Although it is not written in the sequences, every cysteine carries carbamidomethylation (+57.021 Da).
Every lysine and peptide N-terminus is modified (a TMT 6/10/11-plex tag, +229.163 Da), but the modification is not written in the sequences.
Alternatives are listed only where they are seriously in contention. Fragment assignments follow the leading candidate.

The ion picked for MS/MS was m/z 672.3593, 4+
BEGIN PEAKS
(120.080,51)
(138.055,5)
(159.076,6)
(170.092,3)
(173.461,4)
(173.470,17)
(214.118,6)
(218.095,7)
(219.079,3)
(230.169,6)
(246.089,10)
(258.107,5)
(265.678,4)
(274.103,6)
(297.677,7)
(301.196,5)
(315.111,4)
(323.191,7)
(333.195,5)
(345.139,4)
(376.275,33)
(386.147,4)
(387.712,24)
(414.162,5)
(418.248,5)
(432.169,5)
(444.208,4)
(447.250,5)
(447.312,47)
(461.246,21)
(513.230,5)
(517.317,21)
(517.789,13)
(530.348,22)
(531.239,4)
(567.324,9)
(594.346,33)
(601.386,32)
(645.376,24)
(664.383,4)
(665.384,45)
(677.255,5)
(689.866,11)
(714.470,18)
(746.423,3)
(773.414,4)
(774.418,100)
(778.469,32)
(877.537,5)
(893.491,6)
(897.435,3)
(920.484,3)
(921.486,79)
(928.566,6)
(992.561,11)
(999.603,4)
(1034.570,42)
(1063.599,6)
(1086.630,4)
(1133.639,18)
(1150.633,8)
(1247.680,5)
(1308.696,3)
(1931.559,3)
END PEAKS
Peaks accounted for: y1 = 376.275 | y2 = 447.312 | y3 = 594.346 | y3++ = 297.677 | y4 = 665.384 | y4++ = 333.195 | y5 = 778.469 | y6 = 877.537 | y7 = 992.561 | y8 = 1063.599 | y9 = 1150.633 | y11 = 1308.696 | b2 = 418.248 | b3 = 517.317 | b4 = 645.376 | b5 = 774.418 | b6 = 921.486 | b7 = 1034.570 | b8 = 1133.639 | b9 = 1247.680 | y3-CH4SO = 530.348 | y3-CH4SO++ = 265.678 | y4-CH4SO = 601.386 | y4-CH4SO++ = 301.196 | y5-CH4SO = 714.470 | y7-CH4SO = 928.566 | y8-CH4SO = 999.603 | y9-CH4SO = 1086.630 | a5 = 746.423 | a6 = 893.491 | int SA = 159.076 | int VN = 214.118 | int NM-CO = 218.095 | int MS = 219.079 | int NM = 246.089 | int QE = 258.107 | int SAD = 274.103 | int ASAD = 345.139 | imm(F) = 120.080 | intact tag = 230.169
Peptide matches:
* STVQEFLVNMSASADVLAM[Oxidation]AK, 99%
Mods: oxidation on M19; Calculated mass: 2685.4123 Da; Mass error: -1.6 ppm; Matched intensity: 81%; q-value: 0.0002; Protein: Cytochrome b-c1 complex subunit Rieske, mitochondrial (CTHT_0036520, G0S7E0); Protein positions: 91-111; Measured neutral mass: 2685.408 Da

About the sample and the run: This sample is of Thermochaetoides thermophila origin. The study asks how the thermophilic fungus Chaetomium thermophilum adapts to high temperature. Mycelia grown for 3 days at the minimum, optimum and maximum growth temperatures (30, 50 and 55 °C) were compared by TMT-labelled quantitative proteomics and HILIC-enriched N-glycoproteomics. The sample: strain: CGMCC 3.17990; material: mycelium; medium: CCM medium; time: 3 days growth; temperature: 30, 50 and 55 °C mixed in one TMT set; fraction: 3. The enzyme used for digestion was trypsin. These are HCD spectra acquired on Q Exactive Plus.